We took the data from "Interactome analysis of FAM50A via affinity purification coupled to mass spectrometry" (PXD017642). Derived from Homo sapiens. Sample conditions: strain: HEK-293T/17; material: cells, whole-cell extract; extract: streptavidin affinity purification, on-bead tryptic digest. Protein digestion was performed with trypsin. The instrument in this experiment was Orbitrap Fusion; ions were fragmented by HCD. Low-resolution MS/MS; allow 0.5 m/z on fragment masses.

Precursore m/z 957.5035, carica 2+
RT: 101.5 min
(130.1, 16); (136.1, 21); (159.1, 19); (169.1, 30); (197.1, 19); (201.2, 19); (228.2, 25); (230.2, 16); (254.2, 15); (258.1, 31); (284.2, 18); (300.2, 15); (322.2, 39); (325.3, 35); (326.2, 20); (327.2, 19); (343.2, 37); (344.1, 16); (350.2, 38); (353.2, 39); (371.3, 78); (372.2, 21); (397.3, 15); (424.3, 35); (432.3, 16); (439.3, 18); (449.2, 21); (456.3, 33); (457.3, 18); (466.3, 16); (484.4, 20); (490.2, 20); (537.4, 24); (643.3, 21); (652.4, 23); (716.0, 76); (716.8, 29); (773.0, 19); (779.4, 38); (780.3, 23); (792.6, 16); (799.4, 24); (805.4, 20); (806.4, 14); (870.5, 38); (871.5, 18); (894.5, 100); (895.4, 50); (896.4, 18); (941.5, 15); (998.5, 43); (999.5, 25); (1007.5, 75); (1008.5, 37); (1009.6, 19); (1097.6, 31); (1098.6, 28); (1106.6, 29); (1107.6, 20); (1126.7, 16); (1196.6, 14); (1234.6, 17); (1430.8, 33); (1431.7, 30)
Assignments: y5 = 490.2 | y8 = 779.4 | y9 = 894.5 | y10 = 1007.5 | y11 = 1106.6 | y13 = 1234.6 | y15 = 1430.8 | y15^2 = 716.0 | b2 = 201.2 | b4 = 371.3 | b5 = 484.4 | y1-NH3 = 130.1 | b4-H2O = 353.2 | b5-H2O = 466.3 | b4 13C = 372.2 | y8 13C = 780.3 | y9 13C = 895.4 | y10 13C = 1008.5 | y11 13C = 1107.6 | y15 13C = 1431.7
Plausible peptides:
1) ISLGLPVGAVIN[+0.9840]CADNTGAK	85%
Species: Homo sapiens
Measured neutral mass: 1912.992 Da